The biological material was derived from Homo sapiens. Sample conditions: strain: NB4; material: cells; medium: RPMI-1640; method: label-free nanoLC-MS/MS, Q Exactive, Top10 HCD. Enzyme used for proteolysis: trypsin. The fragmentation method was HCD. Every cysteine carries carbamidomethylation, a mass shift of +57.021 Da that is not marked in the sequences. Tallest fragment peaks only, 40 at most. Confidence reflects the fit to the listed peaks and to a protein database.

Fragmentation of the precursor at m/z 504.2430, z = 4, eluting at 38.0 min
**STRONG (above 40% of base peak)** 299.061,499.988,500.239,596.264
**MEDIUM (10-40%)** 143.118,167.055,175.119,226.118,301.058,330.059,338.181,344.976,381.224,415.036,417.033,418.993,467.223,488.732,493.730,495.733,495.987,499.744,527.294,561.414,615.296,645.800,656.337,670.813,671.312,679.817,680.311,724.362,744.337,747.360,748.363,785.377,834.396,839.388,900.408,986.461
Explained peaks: y_1 +R (175.119), y_2 +Y (338.181), y_3 +E (467.223), y_4 +E (596.264), y_5 +K (724.362), y_6 +D (839.388), y_7 +F (986.461), y_7^2 (493.730), y_9^2 +DK (615.296), y_10^2 +E (679.817), y_11^2 +E (744.337), b_4 (527.294), b_5 +E (656.337), b_6 +E (785.377), b_7 +D (900.408), b_10^2 +KFD (645.800), y_10-H2O^2 (670.813), y_10-NH3^2 (671.312), b_3-H2O (381.224), precursor-H2O^4 (499.744), precursor-NH3^4 (499.988), internal LQEE (500.239)
Proposed peptide: ERLQEEDKFDKEEYR
P(correct): 99%
Formula: C86H132N24O32
Theoretical neutral mass: 2012.9439 Da
Error: -0.5 ppm
Explained intensity: 57%
Backbone bonds with an ion: 11 of 14
Source protein: Probable ATP-dependent RNA helicase DDX10 (DDX10, Q13206)
Neutral mass: 2012.943 Da